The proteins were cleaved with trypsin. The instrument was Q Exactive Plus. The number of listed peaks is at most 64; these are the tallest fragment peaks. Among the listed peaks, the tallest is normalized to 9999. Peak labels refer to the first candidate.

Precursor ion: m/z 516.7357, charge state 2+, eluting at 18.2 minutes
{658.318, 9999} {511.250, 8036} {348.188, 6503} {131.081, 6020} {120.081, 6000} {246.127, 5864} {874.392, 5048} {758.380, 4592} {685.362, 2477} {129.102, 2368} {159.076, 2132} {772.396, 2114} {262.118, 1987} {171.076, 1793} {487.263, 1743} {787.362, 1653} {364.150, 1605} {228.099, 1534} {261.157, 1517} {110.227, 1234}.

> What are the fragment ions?
y2+ (261.157), y3+ (348.188), y4+ (511.250), y5+ (658.318), y6+ (787.362), y7+ (874.392), b2+ (159.076), y1-H2O+ (129.102), b3-H2O+ (228.099), a2+ (131.081), internal-SEF (364.150), F immonium (120.081)

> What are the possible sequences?
ASSEFYSNK
ID confidence: 0.99

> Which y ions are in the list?
y2, y3, y4, y5, y6 and y7.

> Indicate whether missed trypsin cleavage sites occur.
Missed cleavages: none.

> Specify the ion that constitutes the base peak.
mz=658.318; ion=y5+; description=the last 5 residues (FYSNK), charge 1+